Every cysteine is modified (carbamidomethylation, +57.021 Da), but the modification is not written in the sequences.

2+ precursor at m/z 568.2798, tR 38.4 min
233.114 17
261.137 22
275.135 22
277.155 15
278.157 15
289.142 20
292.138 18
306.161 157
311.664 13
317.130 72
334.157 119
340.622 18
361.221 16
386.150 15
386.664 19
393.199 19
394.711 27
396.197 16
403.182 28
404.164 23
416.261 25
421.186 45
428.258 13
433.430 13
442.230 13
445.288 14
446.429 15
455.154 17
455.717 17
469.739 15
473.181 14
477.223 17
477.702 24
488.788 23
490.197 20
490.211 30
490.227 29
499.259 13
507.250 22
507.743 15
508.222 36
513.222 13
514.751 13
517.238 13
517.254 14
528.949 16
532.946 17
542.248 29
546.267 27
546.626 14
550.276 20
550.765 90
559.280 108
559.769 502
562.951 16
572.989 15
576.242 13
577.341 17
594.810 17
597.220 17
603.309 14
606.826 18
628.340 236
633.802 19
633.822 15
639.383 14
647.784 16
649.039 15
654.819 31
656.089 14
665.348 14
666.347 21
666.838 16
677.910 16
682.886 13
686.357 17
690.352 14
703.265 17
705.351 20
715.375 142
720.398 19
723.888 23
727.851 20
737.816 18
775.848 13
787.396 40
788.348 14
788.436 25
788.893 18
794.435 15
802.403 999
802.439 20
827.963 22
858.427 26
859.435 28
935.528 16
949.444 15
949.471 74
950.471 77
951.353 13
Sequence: WFSSPDLQR - near certain
Modified residues: none
Chemical formula: C52H74N14O15
Calculated mass: 1134.5458 Da
Explained intensity: 61%
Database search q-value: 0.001
Source protein: Bile acid-CoA:amino acid N-acyltransferase (LOC530653, F1MBX4)
Protein positions: 195-203
Measured neutral mass: 1134.545 Da
Stretches of unproven order: P5-D6, L7-R9
Marked peaks: 306.161 is a2 | 334.157 is b2 | 403.182 is b3-H2O | 416.261 is y3 | 421.186 is b3 | 490.211 is b4-H2O | 508.222 is b4 | 559.280 is parent-H2O++ | 559.769 is parent-NH3++ | 628.340 is y5 | 715.375 is y6 | 802.403 is y7 | 949.471 is y8 | 950.471 is y8 M+1

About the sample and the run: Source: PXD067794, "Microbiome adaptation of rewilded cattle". organism=Bos taurus. Sample conditions: material: feces; setting: rewilded free-ranging herd, forest and coastal foraging; extract: microbial cell protein, in-gel tryptic digest. Digest: trypsin. MS instrument: timsTOF Pro.